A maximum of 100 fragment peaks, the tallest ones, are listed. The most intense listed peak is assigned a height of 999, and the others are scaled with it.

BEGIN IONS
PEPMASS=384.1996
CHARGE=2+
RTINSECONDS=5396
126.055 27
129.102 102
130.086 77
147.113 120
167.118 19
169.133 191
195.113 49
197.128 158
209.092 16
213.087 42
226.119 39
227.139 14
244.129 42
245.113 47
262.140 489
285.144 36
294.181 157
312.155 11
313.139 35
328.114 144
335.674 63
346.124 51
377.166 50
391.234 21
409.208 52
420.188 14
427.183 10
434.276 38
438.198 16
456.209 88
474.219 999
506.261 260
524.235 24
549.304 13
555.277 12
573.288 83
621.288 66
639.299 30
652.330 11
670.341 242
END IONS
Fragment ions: 474.219 (y4); 262.140 (y2); 506.261 (b5); 670.341 (y6); 169.133 (int PV-CO); 197.128 (int PV); 294.181 (b3); 328.114 (int PDD); 147.113 (y1); 129.102 (y1-H2O); 456.209 (y4-H2O); 573.288 (y5); 130.086 (y1-NH3); 621.288 (b6); 335.674 (y6++); 409.208 (int PVPD); 377.166 (y3); 195.113 (b2); 245.113 (y2-NH3); 244.129 (y2-H2O); 213.087 (int PD); 524.235 (int PVPDD); 391.234 (b4); 167.118 (a2); 555.277 (y5-H2O); 312.155 (int VPD); 652.330 (y6-H2O); 427.183 (int VPDD)
First choice: PPVPDDK - firm, 99%
Formula: C34H54N8O12 | Monoisotopic mass: 766.3861 Da | Mass error: -1.9 ppm | Matched intensity: 92% | Backbone bonds with an ion: 6 of 6 | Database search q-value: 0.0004 | Protein: Thrombospondin-1 (THBS1, P07996) | Protein's organism: Homo sapiens | Termini: one end was not made by the enzyme | Order not fixed by the main ion series: none

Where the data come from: Source species: Homo sapiens. Sample conditions: material: intervertebral disc; extract: 4M guanidine hydrochloride extract, tryptic peptides; fraction: high pH reversed-phase fraction 2. Digestion of the proteins employed trypsin. MS/MS on Orbitrap Fusion Lumos, fragmentation by HCD.